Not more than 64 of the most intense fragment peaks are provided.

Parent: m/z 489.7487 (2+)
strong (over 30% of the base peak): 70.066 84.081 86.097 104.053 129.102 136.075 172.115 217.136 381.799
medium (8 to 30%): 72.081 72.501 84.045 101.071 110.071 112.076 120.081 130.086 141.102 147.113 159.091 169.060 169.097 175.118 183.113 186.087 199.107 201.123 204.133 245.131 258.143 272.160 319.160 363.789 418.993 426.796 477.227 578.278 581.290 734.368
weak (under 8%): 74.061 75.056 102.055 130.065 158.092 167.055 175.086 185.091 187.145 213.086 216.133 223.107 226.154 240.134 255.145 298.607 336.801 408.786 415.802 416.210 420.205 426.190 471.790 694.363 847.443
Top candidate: MIGVTGTN(deam)GK, probability 0.99
Modified residues: deamidation on N8
Elemental formula: C40H71N11O15S
Calculated mass: 977.4852 Da
Matched intensity: 48%
Bonds covered: 8 of 9
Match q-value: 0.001
Precursor neutral mass: 977.483 Da
Order not fixed by the main ion series: G3-V4
What each peak is:
217.14	a2
129.10	y1-H2O
86.10	imm(L/I)
84.08	imm(K-NH3)
104.05	imm(M)
204.13	y2
578.28	y6
319.16	y3
734.37	y8
147.11	y1
72.08	imm(V)
130.09	y1-NH3
245.13	b2
258.14	int GVT
477.23	y5
420.21	y4
240.13	int GVT-H2O
74.06	imm(T)
847.44	y9

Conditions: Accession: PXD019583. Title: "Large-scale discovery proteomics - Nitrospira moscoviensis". Species of origin: Nitrospira moscoviensis. Sample conditions: run type: fraction series; strain: M-1; genome: NZ_CP011801.1; material: cells; medium: NOB mineral salts medium with nitrite; setting: membrane bioreactor, steady state; extract: soluble protein fraction, high pH reversed-phase fractionated; fraction: high pH fraction 3. The protease here was trypsin. Data acquired on Q Exactive.